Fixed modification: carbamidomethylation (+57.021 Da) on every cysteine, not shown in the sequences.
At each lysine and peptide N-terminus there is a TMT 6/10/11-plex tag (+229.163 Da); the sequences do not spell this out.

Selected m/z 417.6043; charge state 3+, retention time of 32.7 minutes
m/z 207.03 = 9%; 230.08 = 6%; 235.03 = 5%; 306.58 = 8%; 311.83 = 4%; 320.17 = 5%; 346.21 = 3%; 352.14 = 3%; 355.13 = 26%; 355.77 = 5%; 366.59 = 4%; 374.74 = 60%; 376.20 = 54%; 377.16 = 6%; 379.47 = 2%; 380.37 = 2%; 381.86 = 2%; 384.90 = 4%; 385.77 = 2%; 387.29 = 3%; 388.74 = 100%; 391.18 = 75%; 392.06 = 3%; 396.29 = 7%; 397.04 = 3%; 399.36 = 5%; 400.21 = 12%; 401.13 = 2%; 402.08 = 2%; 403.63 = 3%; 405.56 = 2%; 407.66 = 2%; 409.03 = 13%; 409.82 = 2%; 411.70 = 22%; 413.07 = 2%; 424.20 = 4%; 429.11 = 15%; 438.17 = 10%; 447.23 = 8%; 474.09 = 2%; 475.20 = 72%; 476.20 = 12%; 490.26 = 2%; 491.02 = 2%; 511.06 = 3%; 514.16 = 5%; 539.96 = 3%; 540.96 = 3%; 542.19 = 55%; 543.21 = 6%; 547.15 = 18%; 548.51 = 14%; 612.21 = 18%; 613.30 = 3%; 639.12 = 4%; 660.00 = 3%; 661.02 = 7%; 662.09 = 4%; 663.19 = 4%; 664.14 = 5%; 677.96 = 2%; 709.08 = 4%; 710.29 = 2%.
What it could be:
  AQLPHVK, probability 99%
Mods: only the fixed ones
Formula: C52[13C]8H101N13[15N]2O13
Calculated mass: 1249.7912 Da
Mass error: -0.1 ppm
Intensity explained: 51%
Bond coverage: 5 of 6
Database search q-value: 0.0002
Measured neutral mass: 1249.791 Da
Residues the ladder does not order: A1-Q2
Explained peaks:
m/z 306.58: y3²⁺
m/z 355.13: y4²⁺
m/z 376.20: y1
m/z 377.16: y1 13C
m/z 388.74: b5²⁺
m/z 429.11: b2
m/z 438.17: b6²⁺
m/z 475.20: y2
m/z 476.20: y2 13C
m/z 542.19: b3
m/z 543.21: b3 13C
m/z 612.21: y3
m/z 613.30: y3 13C

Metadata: The sample derives from Mus musculus. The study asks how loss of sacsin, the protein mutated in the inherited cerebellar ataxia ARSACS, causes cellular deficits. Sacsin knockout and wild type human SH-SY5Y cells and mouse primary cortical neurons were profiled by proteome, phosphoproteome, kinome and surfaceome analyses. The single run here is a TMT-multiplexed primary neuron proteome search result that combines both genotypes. Cleaved with trypsin. Fragment ions were generated by CID. Fragment m/z values are accurate only to about 0.5.